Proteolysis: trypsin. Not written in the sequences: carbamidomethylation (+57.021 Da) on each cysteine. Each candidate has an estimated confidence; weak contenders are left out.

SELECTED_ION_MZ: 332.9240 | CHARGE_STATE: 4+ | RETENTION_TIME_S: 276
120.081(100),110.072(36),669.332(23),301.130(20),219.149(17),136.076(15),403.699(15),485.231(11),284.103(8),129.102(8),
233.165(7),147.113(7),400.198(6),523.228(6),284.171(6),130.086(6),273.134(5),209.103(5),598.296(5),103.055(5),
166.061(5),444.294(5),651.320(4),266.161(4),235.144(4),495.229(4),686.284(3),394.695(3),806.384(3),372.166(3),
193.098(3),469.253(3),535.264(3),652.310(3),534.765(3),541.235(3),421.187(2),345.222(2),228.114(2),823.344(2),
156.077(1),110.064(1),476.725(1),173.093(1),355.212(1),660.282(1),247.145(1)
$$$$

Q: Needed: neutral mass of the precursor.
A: Mass (neutral) 1327.667 Da, computed as (m/z − 1.00728) × 4.

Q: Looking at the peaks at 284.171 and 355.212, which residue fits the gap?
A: Measured gap 71.041 versus residue mass 71.037: a match to alanine (A).

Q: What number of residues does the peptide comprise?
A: Length: 11 residues.

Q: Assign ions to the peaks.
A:
- 147.113: y1
- 284.171: y2
- 355.212: y3
- 469.253: y4
- 598.296: y5
- 669.332: y6
- 806.384: y7
- 403.699: y7++
- 485.231: y8++
- 534.765: y9++
- 129.102: y1-H2O
- 130.086: y1-NH3
- 266.161: y2-H2O
- 651.320: y6-H2O
- 652.310: y6-NH3
- 394.695: y7-H2O++
- 233.165: a2
- 209.103: int HA
- 219.149: int FV-CO
- 247.145: int FV
- 273.134: int YH-CO
- 301.130: int YH
- 372.166: int YHA
- 400.198: int VYH
- 110.072: Imm-H
- 120.081: Imm-F
- 136.076: Imm-Y
- 535.264: y9++ M+1

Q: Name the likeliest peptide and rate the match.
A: LFVYHAENAHK 0.99

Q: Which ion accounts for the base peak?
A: The peak at m/z 120.081 is assigned to Imm-F, which represents the immonium ion of phenylalanine.